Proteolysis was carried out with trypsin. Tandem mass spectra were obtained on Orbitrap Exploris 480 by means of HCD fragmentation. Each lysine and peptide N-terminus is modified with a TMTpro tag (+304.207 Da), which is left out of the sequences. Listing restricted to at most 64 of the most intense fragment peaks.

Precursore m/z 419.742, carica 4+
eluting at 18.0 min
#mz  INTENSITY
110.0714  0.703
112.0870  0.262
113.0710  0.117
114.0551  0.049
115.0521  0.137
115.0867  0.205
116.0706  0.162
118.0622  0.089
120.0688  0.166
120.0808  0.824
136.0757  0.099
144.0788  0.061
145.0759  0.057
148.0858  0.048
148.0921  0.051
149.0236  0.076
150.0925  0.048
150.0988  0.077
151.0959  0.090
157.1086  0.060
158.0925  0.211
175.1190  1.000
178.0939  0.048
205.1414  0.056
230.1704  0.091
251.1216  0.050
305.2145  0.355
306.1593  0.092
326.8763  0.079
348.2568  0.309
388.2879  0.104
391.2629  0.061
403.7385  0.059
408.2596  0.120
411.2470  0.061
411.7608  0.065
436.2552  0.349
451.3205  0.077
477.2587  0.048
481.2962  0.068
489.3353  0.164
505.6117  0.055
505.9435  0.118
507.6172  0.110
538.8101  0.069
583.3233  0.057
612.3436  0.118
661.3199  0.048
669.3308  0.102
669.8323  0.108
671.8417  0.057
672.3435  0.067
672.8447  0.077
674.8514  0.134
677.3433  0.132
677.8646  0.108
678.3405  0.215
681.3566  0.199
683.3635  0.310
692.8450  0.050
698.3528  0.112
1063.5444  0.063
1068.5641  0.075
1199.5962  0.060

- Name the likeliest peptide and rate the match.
  MFDRNTKR
Reliability: almost certain, 99%

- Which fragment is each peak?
  112.0870,Imm-R-17
120.0808,Imm-F
157.1086,y1-18
158.0925,y1-17
175.1190,y1
305.2145,whole tag
326.8763,y5(3+)
408.2596,a1
411.7608,y4(2+)
436.2552,b1
481.2962,y5-17(2+)
538.8101,y6-17(2+)
583.3233,b2
612.3436,y7-17(2+)
698.3528,b3